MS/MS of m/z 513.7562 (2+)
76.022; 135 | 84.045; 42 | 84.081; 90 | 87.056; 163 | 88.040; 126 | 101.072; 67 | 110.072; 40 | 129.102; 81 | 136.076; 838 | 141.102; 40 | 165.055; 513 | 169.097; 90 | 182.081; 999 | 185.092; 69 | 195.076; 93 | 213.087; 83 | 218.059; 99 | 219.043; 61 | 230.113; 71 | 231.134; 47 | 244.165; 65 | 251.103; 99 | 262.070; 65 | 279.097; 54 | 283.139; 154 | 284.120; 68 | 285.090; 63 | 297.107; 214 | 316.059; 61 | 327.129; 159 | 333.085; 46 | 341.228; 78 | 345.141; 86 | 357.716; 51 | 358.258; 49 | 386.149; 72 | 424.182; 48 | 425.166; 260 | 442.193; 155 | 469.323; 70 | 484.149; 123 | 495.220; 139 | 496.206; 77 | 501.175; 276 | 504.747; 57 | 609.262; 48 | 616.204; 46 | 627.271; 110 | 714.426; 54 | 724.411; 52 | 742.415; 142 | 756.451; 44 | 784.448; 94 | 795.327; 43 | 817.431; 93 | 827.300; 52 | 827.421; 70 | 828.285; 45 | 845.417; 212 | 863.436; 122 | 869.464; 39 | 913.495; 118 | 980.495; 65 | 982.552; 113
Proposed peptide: RLAKGSECY (prob. 98%)
Chemical formula: C43H71N13O14S; Monoisotopic mass: 1025.4964 Da; Precursor mass error: +1.4 ppm; Matched intensity: 36%; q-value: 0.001; Source protein: Cell division cycle protein 27 homolog (CDC27, P30260); Residues: 130-138; Precursor neutral mass: 1025.498 Da; Order not shown by the fragments: R1-A3, G5-E7
Matched peaks:
76.022; 135 ? | 84.045; 42 imm. E-H2O | 84.081; 90 imm. K-NH3 | 87.056; 163 ? | 88.040; 126 ? | 101.072; 67 ? | 110.072; 40 ? | 129.102; 81 ? | 136.076; 838 imm. Y | 141.102; 40 ? | 165.055; 513 ? | 169.097; 90 ? | 182.081; 999 y1 | 185.092; 69 ? | 195.076; 93 ? | 213.087; 83 ? | 218.059; 99 ? | 219.043; 61 ? | 230.113; 71 ? | 231.134; 47 ? | 244.165; 65 ? | 251.103; 99 ? | 262.070; 65 ? | 279.097; 54 ? | 283.139; 154 ? | 284.120; 68 ? | 285.090; 63 y2 | 297.107; 214 ? | 316.059; 61 ? | 327.129; 159 ? | 333.085; 46 ? | 341.228; 78 b3 | 345.141; 86 ? | 357.716; 51 ? | 358.258; 49 ? | 386.149; 72 ? | 424.182; 48 ? | 425.166; 260 ? | 442.193; 155 ? | 469.323; 70 b4 | 484.149; 123 ? | 495.220; 139 ? | 496.206; 77 ? | 501.175; 276 ? | 504.747; 57 parent-H2O++ | 609.262; 48 ? | 616.204; 46 ? | 627.271; 110 ? | 714.426; 54 a7 | 724.411; 52 b7-H2O | 742.415; 142 b7 | 756.451; 44 ? | 784.448; 94 ? | 795.327; 43 ? | 817.431; 93 a8 | 827.300; 52 ? | 827.421; 70 b8-H2O | 828.285; 45 ? | 845.417; 212 b8 | 863.436; 122 ? | 869.464; 39 ? | 913.495; 118 ? | 980.495; 65 ? | 982.552; 113 ?

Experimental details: The sample comes from Homo sapiens. Recorded for this sample: extract: MHC class I immunoprecipitated peptides. No protease was added before measurement. Instrument | orbitrap.